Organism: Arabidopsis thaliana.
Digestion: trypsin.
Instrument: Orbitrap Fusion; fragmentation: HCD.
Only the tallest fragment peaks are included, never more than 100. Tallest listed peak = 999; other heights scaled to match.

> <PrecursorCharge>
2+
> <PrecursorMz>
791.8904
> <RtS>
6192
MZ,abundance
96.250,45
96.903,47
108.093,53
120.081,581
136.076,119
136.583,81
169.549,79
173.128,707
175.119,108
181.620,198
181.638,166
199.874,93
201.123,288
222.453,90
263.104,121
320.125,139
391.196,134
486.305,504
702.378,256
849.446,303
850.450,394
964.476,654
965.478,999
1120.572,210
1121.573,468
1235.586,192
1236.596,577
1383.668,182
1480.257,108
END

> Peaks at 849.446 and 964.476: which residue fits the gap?
Spacing 115.030 -> aspartate (D), residue mass 115.027.

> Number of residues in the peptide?
Number of residues: 14.

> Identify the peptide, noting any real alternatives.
{"SLFDGVDFSEPLTR": "99%"}

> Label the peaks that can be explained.
120.081 → Imm-F
173.128 → a(2)
175.119 → y(1)
201.123 → b(2)
263.104 → int FD
320.125 → int FDG
486.305 → y(4)
702.378 → y(6)
849.446 → y(7)
964.476 → y(8)
1120.572 → y(10)
1235.586 → y(11)

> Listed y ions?
y1, y4, y6, y7, y8, y10 and y11.

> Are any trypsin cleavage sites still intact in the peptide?
No site was missed.

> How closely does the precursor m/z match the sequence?
That is an error of -0.8 ppm, since the calculated m/z is 791.8910.

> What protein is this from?
Heat shock 70 kDa protein BIP1 (BIP1, Q9LKR3), residues 317 to 330 (shared; other genes: 4).